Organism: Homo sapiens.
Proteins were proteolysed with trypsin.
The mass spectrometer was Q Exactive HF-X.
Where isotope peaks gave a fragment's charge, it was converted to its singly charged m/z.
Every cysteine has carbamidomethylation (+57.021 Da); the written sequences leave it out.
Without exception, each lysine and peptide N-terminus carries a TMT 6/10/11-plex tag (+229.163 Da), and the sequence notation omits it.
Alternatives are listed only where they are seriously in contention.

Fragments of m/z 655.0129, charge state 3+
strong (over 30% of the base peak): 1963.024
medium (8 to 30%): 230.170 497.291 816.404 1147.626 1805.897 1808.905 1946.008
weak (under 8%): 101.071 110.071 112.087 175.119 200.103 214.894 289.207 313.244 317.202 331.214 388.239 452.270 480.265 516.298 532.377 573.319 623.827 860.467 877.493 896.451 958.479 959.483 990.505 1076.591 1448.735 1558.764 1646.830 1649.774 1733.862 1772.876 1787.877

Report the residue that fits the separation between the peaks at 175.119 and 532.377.
For a gap of 357.258, the match is lysine (K) with a TMT 6/10/11-plex tag, with residue mass 357.258.

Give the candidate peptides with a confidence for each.
* SAQGQDAAQSEEKR	confident, 99%

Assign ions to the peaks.
101.071 = immonium Q; 112.087 = immonium R-NH3; 175.119 = y1; 230.170 = intact tag; 289.207 = a1; 317.202 = b1; 331.214 = y3++; 388.239 = b2; 516.298 = b3; 532.377 = y2; 573.319 = b4; 816.404 = b6; 860.467 = y5-NH3; 877.493 = y5; 958.479 = b8; 959.483 = b8 13C; 1076.591 = y7; 1147.626 = y8; 1558.764 = y12-NH3; 1646.830 = y13; 1963.024 = p

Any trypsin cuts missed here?
1 found, after K13.

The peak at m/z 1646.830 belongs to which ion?
The identity of the m/z 1646.830 peak is y13: the last 13 residues (AQGQDAAQSEEKR), charge 1+.